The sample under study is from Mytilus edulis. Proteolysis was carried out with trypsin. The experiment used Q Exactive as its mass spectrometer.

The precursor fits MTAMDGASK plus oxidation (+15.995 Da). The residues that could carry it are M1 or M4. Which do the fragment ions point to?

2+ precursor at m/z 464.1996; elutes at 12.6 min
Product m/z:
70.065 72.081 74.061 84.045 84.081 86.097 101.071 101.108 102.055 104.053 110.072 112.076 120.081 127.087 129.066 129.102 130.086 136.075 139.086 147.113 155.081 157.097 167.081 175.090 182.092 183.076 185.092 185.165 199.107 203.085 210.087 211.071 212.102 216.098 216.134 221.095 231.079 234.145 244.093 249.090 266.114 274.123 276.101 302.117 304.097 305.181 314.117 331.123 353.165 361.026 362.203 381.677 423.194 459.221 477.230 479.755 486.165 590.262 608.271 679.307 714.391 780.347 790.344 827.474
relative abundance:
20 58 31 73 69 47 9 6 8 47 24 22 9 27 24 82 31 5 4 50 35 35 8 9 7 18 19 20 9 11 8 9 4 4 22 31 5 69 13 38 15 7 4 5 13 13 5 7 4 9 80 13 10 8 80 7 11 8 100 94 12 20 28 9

With the modification on M1 there is a fit to b2 at 249.090, y6 at 608.271 and y7 at 679.307; with it on M4 there is not. So it is M1: M(ox)TAMDGASK.

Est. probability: 99%
Peak assignments:
T immonium: 74.061
K-NH3 immonium: 84.081
int GA-CO: 101.071
K immonium: 101.108
M immonium: 104.053
int GA: 129.066
y1-H2O: 129.102
y1-NH3: 130.086
y1: 147.113
int AM-CO: 175.090
b2-CH4SO: 185.092
int AM: 203.085
int GAS: 216.098
y2-H2O: 216.134
a2: 221.095
b2-H2O: 231.079
y2: 234.145
int DGA: 244.093
b2: 249.090
b3-H2O: 302.117
int MDG: 304.097
y3: 305.181
int DGAS: 331.123
y4: 362.203
y8-H2O^2: 381.677
y5-H2O: 459.221
y5: 477.230
y6-H2O: 590.262
y6: 608.271
y7: 679.307
y8: 780.347